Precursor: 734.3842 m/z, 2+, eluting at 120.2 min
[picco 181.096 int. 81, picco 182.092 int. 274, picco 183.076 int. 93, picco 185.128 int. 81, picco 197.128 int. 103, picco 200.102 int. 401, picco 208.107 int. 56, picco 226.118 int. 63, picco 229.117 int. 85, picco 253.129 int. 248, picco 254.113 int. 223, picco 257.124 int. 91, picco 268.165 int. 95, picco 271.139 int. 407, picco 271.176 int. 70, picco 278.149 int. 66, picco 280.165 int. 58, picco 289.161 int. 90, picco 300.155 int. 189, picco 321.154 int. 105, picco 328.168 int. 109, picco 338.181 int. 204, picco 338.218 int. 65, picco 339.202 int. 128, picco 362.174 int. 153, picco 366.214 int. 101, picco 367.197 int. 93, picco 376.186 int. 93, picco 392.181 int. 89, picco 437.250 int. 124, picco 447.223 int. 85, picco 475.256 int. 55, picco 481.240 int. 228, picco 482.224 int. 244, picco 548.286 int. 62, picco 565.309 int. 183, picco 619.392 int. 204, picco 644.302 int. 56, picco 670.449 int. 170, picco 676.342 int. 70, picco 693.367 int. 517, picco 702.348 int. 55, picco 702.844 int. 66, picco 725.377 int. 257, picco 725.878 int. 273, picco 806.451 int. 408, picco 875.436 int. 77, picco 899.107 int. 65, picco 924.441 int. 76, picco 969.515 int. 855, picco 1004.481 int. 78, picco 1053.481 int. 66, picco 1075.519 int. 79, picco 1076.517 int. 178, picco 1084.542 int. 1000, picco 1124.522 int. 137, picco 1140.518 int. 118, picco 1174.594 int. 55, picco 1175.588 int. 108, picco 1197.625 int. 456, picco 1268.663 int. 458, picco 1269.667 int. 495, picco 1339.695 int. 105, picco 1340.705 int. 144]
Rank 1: QAALDYIQQVYR
Chance of being right: 99%
Modified residues: none | Chemical formula: C66H102N18O20 | Theoretical neutral mass: 1466.7518 Da | Explained intensity: 75% | Backbone bonds with an ion: 10 of 11 | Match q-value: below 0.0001 | Organism: Chlorobaculum tepidum | Order not fixed by the main ion series: Y11-R12
Annotation: y8 at 1084.542, y7 at 969.515, y5 at 693.367, y10 isotope at 1269.667, y10 at 1268.663, y9 at 1197.625, y6 at 806.451, b3 at 271.139, b2 at 200.102, b2-18 at 182.092, precursor-18(2+) isotope at 725.878, precursor-18(2+) at 725.377, b3-18 at 253.129, b5-17 at 482.224, b5-18 at 481.240, b3-17 at 254.113, y2 at 338.181, int ALD at 300.155, y4 at 565.309, y11 isotope at 1340.705, y3 at 437.250, y11 at 1339.695, y2-17 at 321.154, b4-18 at 366.214, b4-17 at 367.197, b2-17 at 183.076, int QQ at 257.124, int LDY at 392.181, int LD at 229.117, int AL at 185.128, y5-17 at 676.342, y4-17 at 548.286, b6-18 at 644.302

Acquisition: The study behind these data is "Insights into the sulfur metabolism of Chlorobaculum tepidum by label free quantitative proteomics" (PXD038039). Species of origin: Chlorobaculum tepidum TLS. Digestion was done with trypsin. The experiment used HCD for fragmentation.